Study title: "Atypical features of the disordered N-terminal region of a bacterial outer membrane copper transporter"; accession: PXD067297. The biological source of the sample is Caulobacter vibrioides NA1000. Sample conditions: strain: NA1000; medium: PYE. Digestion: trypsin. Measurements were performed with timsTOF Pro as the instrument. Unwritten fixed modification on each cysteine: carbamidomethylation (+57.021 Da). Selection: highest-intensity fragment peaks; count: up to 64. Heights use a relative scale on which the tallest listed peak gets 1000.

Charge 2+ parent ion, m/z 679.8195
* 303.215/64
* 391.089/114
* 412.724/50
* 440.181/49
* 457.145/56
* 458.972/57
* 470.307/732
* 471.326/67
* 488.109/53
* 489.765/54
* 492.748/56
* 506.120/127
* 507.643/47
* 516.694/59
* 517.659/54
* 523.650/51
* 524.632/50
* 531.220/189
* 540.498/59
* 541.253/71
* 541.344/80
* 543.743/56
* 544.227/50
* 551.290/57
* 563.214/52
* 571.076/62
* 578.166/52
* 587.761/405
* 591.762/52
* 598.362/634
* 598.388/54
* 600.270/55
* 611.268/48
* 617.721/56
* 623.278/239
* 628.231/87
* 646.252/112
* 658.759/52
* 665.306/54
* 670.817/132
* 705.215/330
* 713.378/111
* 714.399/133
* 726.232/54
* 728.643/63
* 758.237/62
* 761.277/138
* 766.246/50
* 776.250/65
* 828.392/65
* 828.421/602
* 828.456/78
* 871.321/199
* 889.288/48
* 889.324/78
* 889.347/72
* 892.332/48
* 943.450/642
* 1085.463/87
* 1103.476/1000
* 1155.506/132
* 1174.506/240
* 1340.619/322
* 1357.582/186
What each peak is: {"y4": 470.31, "y5": 541.34, "y6": 598.36, "y8": 828.42, "y9": 943.45, "y10": 1103.48, "y11": 1174.51, "y11++": 587.76, "y12++": 623.28, "b5": 531.22, "b6": 646.25, "b7": 761.28, "b9": 889.35, "b11": 1085.46, "b6-H2O": 628.23, "b9-H2O": 871.32, "prec-H2O++": 670.82, "int. CDD": 391.09, "int. CDDD": 506.12}
Proposed peptide: LAACDDDGAPVVR
Confidence: very strong, 99%
Share of listed intensity explained: 63% | Bond coverage: 10 of 12 | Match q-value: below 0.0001 | Taxon: Caulobacter vibrioides | Order not fixed by the main ion series: P10-V11, V12-R13